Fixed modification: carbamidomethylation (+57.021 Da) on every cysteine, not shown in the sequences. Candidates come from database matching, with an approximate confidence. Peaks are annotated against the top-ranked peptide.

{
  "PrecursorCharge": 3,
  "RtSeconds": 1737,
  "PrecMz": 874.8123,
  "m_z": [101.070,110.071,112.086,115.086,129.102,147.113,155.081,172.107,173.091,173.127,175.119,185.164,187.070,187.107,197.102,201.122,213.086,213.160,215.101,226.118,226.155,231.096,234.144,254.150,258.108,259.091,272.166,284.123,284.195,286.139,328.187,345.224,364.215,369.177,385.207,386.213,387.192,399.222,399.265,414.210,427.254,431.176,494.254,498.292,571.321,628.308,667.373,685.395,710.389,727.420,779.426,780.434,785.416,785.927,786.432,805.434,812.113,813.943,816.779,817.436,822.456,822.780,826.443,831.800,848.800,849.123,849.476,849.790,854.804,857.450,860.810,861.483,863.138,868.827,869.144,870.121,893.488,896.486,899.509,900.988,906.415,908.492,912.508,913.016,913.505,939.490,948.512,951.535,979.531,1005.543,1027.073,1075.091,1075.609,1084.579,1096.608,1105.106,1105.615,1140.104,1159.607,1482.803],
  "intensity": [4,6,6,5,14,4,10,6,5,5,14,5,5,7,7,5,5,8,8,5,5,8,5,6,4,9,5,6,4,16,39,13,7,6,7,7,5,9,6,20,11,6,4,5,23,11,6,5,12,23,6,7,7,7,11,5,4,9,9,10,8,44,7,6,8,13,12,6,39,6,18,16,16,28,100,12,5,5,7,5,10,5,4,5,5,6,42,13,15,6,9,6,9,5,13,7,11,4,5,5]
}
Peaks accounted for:
101.070,Q immonium
112.086,R-17 immonium
173.091,a2
175.119,y1
254.150,int PGV
258.108,b3
284.123,int PEG
345.224,y3
364.215,y6(2+)
386.213,a4
414.210,b4
571.321,y5
710.389,y6-17
727.420,y6
780.434,b8
785.927,b16(2+)
786.432,b16(2+) 13C
813.943,y15-17(2+)
822.456,y15(2+)
831.800,y24(3+)
869.144,prec-17(3+)
908.492,b9
939.490,b19-18(2+)
948.512,b19(2+)
951.535,a10
979.531,b10
1075.091,b21(2+)
1096.608,y21-17(2+)
1105.106,y21(2+)
1105.615,y21(2+) 13C
1159.607,b23-17(2+)
Assignment: EAGRPGVLQAPPGSPRPLDRPEGLR (90%)
Calculated mass: 2621.4150 Da
Precursor error: +0.0 ppm
Share of listed intensity explained: 40%
Order not shown by the fragments: A2-G3, P5-L8, P11-R16, P17-D19, G23-L24

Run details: Sample conditions: run type: standard. The fragments were produced by HCD. Material: synthetic peptides.